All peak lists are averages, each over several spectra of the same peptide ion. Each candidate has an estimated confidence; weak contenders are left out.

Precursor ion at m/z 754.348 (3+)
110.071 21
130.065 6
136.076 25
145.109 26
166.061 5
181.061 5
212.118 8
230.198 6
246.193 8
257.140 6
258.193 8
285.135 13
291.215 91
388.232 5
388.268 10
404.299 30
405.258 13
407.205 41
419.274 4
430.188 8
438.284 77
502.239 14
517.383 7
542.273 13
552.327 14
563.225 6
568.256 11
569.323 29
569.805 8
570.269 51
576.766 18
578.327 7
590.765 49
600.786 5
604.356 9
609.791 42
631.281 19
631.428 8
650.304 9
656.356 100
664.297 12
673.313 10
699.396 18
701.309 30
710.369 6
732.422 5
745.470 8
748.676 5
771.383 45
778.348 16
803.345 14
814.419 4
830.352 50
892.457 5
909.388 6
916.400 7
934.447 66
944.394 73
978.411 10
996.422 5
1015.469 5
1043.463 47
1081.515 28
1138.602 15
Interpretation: [iTRAQ4plex]-FDYMENVHFYDSMFK[iTRAQ4plex] (confidence 0.99)
Chemical formula: C100[13C]6H145N21[15N]2O28S2
Calculated monoisotopic mass: 2260.0213 Da
Matched intensity: 75%
Bond coverage: 13 of 14
Order not fixed by the main ion series: F1-D2
Fragment ions: 110.071 (imm H), 136.076 (imm Y), 145.109 (cleaved tag), 257.140 (internal HF-CO), 285.135 (internal HF), 291.215 (y1), 407.205 (b2), 438.284 (y2), 542.273 (a3), 563.225 (internal HFYD), 569.323 (y3), 570.269 (b3), 590.765 (b8++), 600.786 (y8-H2O++), 609.791 (y8++), 656.356 (y4), 664.297 (b9++), 673.313 (a4), 701.309 (b4), 748.676 (p-NH3+++), 771.383 (y5), 803.345 (b11++), 830.352 (b5), 916.400 (a6), 934.447 (y6), 944.394 (b6), 1015.469 (a7), 1043.463 (b7), 1081.515 (y7)

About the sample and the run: Sample from Plasmodium falciparum. These are HCD spectra.